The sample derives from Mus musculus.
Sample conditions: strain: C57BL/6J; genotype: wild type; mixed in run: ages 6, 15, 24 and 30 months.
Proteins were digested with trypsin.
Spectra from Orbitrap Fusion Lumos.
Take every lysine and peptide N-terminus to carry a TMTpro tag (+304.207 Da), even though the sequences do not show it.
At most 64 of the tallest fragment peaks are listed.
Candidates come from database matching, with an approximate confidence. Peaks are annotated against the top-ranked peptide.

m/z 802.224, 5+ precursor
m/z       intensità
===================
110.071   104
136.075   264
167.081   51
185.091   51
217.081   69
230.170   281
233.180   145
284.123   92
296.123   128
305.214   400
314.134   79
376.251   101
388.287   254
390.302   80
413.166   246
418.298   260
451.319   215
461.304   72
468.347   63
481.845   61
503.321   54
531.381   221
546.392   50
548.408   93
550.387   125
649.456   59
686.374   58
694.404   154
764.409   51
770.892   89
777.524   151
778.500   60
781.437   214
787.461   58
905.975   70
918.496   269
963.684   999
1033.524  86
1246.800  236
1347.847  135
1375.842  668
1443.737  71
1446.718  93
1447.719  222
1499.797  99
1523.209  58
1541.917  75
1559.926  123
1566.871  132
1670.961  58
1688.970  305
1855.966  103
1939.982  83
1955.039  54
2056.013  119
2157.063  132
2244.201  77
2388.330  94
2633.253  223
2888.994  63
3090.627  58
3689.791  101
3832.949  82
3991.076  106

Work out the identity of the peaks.
694.40 [y3]; 781.44 [y4]; 918.50 [y5]; 1033.52 [y6]; 1566.87 [y8]; 905.98 [y10 2+]; 1939.98 [y11]; 418.30 [b1]; 531.38 [b2]; 963.68 [b3]; 1246.80 [b6]; 1375.84 [b7]; 1559.93 [b9]; 1688.97 [b10]; 764.41 [y4-NH3]; 1541.92 [b9-H2O]; 1670.96 [b10-H2O]; 390.30 [a1]; 1347.85 [a7]; 167.08 [internal PS-H2O]; 185.09 [internal PS]; 217.08 [internal SE]; 284.12 [internal PGE]; 296.12 [internal EPS-H2O]; 314.13 [internal EPS]; 413.17 [internal PGEE]; 546.39 [internal LK]; 110.07 [H immonium]; 136.08 [Y immonium]; 305.21 [tag ion]

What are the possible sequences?
* LLKPGEEPSEYTDEEDTKDHSKQD: 99%

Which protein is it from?
Membrane-associated progesterone receptor component 2 (Pgrmc2, Q80UU9), residues 194 to 217.

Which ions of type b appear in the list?
b1, b2, b3, b6, b7, b9 and b10.

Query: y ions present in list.
y3, y4, y5, y6, y8, y10 and y11.